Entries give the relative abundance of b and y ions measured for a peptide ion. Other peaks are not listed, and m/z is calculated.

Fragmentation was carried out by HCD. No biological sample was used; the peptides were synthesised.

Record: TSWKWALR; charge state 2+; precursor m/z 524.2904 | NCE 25
175.119 16 y1
189.087 15 b2
288.203 5 y2
337.211 6 y5++
359.240 20 y3
375.166 7 b3
430.250 92 y6++
473.767 39 y7++
503.261 7 b4
545.319 100 y4
673.414 47 y5
689.341 7 b5
760.378 3 b6
859.494 27 y6
873.462 6 b7
946.526 2 y7

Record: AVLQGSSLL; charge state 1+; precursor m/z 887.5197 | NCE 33
171.113 100 b2
245.186 20 y2
284.197 84 b3
332.218 5 y3
412.255 43 b4
419.250 4 y4
469.277 50 b5
476.271 9 y5
556.309 23 b6
604.330 39 y6
643.341 20 b7
717.414 27 y7
756.425 12 b8

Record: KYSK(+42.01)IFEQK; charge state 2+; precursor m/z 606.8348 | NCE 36
147.113 53 y1
275.171 50 y2
292.166 22 b2
379.198 12 b3
404.214 31 y3
549.303 31 b4
551.282 91 y4
662.387 53 b5
664.366 47 y5
809.456 28 b6
834.472 16 y6
921.504 100 y7
938.498 25 b7
1066.557 9 b8
1084.567 56 y8